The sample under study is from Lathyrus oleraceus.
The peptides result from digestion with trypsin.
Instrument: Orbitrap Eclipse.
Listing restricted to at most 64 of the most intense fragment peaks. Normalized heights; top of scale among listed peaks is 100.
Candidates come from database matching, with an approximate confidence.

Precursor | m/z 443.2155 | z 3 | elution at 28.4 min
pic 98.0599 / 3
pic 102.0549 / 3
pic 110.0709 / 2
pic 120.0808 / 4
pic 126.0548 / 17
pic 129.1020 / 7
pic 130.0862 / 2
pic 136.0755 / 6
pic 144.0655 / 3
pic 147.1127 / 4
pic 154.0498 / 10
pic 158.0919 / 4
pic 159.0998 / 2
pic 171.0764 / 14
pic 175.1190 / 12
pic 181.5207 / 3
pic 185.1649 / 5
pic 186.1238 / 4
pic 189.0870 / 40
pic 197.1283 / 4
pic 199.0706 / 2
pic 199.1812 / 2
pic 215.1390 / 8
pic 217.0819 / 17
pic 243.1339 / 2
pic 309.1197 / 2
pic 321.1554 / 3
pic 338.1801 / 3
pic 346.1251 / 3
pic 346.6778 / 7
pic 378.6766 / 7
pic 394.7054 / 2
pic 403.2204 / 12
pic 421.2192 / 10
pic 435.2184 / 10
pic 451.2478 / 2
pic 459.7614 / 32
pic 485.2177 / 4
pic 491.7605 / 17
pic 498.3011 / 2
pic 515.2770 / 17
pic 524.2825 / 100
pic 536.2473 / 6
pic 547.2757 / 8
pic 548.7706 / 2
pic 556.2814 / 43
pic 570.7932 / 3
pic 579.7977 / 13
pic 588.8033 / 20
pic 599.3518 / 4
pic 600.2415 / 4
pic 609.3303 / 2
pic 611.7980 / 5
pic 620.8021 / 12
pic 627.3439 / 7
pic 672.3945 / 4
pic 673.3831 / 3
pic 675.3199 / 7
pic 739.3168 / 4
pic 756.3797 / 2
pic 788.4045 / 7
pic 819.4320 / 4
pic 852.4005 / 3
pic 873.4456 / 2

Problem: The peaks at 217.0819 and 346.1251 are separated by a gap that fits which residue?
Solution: Spacing 129.0432 -> glutamate (E), residue mass 129.0426.

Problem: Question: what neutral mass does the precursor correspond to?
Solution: 1326.625 Da, obtained as 3 × (m/z − 1.00728).

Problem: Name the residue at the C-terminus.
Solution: Arginine (R).

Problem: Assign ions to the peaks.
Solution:
175.1190: y1+
338.1801: y2+
485.2177: y3+
600.2415: y4+
378.6766: y5++
435.2184: y6++
491.7605: y7++
556.2814: y8++
620.8021: y9++
217.0819: b2+
346.1251: b3+
158.0919: y1-NH3+
321.1554: y2-NH3+
421.2192: y3-CH4SO+
536.2473: y4-CH4SO+
739.3168: y5-NH3+
346.6778: y5-CH4SO++
852.4005: y6-NH3+
403.2204: y6-CH4SO++
459.7614: y7-CH4SO++
524.2825: y8-CH4SO++
547.2757: y8-H2O++
588.8033: y9-CH4SO++
611.7980: y9-H2O++
199.0706: b2-H2O+
189.0870: a2+
498.3011: internal-LIRD
102.0549: immonium E
136.0755: immonium Y

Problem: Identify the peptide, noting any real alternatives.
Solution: SEELIRDM(+15.99)YR - 0.99

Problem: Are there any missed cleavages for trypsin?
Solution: 1 skipped, after R6.

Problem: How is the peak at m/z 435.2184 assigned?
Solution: The signal at m/z 435.2184 is annotated y6++: the last 6 residues (IRDMYR), charge 2+.